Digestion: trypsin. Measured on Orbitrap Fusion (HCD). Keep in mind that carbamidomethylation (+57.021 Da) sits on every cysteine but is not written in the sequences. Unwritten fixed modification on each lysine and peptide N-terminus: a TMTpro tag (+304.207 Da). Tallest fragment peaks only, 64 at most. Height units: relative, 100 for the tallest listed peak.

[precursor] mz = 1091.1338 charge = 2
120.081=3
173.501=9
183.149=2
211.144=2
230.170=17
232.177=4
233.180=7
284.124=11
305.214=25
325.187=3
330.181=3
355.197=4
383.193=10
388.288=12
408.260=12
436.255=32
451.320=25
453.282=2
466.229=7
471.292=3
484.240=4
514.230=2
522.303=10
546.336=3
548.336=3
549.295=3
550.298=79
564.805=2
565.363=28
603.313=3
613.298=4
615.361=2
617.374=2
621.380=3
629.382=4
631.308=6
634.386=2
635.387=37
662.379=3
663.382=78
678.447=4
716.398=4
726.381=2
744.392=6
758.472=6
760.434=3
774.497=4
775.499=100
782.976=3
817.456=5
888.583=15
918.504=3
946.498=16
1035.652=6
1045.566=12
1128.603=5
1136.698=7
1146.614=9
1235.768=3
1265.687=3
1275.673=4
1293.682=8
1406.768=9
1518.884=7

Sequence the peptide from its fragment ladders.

The precursor, m/z 1091.1338 with charge state 2+, has neutral mass 2180.253 Da.

y series, read from the C-terminus, starting from water plus a proton (19.018):
y1 451.320: +432.302 = K(+304.21)
y2 565.363: +114.043 = N
y3 678.447: +113.084 = L/I
y4 775.499: +97.052 = P
y5 888.583: +113.084 = L/I
y6 1035.652: +147.069 = F
y7 1136.698: +101.046 = T
y8 1235.768: +99.070 = V
y 1518.884: +283.116 = a mass that would fit P + W
Last y ion to MH+: 662.38 = unidentified residues

b series (read from the N-terminus; start 1.007, a proton):
b1 436.255: +435.248 = M with the terminal +304.21
b2 550.298: +114.043 = N
b3 663.382: +113.084 = L/I
b4 760.434: +97.052 = P
b5 817.456: +57.022 = G
b6 946.498: +129.042 = E
b7 1045.566: +99.068 = V
b8 1146.614: +101.048 = T
b9 1293.682: +147.068 = F
b10 1406.768: +113.086 = L/I

The spectrum matches MNLPGEVTFLPLNK, whose calculated mass is 2180.252 Da. Telling L from I takes more than these masses.

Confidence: high, 99%
Peak identities: 120.081 -> imm(F); 183.149 -> LP-CO internal; 211.144 -> LP internal; 284.124 -> PGE internal; 305.214 -> intact tag; 325.187 -> NLP internal; 383.193 -> PGEV internal; 408.260 -> a1; 436.255 -> b1; 451.320 -> y1; 484.240 -> PGEVT internal; 522.303 -> a2; 548.336 -> y2-NH3; 550.298 -> b2; 565.363 -> y2; 631.308 -> PGEVTF internal; 635.387 -> a3; 663.382 -> b3; 678.447 -> y3; 758.472 -> y4-NH3; 760.434 -> b4; 775.499 -> y4; 817.456 -> b5; 888.583 -> y5; 918.504 -> a6; 946.498 -> b6; 1035.652 -> y6; 1045.566 -> b7; 1128.603 -> b8-H2O; 1136.698 -> y7; 1146.614 -> b8; 1235.768 -> y8; 1265.687 -> a9; 1275.673 -> b9-H2O; 1293.682 -> b9; 1406.768 -> b10; 1518.884 -> y11